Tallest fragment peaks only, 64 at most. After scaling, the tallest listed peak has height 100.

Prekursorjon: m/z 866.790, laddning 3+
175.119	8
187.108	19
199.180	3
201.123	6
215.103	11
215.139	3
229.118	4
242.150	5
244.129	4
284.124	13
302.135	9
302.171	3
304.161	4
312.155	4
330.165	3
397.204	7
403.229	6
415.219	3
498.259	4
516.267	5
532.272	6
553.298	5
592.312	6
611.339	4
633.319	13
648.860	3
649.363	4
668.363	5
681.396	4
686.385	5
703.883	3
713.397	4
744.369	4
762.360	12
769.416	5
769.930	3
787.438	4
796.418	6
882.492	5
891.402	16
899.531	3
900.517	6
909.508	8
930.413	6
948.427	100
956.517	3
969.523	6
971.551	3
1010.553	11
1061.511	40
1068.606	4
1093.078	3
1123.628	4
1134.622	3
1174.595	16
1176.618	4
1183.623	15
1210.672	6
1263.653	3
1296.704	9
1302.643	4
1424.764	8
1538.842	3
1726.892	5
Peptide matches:
1) DVSLTLDKPVDLQLIGEETEVER	99%
Modified residues: none
Intensity explained: 80%
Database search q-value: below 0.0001
Neutral mass: 2597.348 Da
Stretches of unproven order: D1-V2, L6-D7
Fragment ions:
175.119: y1
187.108: a2
201.123: SL internal
215.103: b2
215.139: LT internal
229.118: LD internal
242.150: LQ internal
244.129: DK internal
284.124: b3-H2O
302.135: b3
302.171: SLT internal
304.161: y2
312.155: PVD internal
330.165: TLD internal
397.204: b4-H2O
403.229: y3
415.219: b4
498.259: b5-H2O
516.267: b5
532.272: y4
553.298: PVDLQ internal
592.312: b11 2+
611.339: b6-H2O
633.319: y5
648.860: b12 2+
649.363: b12 2+ M+1
703.883: b13-H2O 2+
744.369: b7
762.360: y6
891.402: y7
930.413: y8-H2O
948.427: y8
969.523: b9
1061.511: y9
1068.606: b10
1174.595: y10
1183.623: b11
1296.704: b12
1302.643: y11
1424.764: b13
1726.892: y15

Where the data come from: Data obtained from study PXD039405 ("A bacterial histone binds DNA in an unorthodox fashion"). The sample: organism: Bdellovibrio bacteriovorus; material: cells; extract: whole cell extract; method: Q Exactive, HCD, 120 min gradient. The protease here was trypsin. Fragmentation: HCD.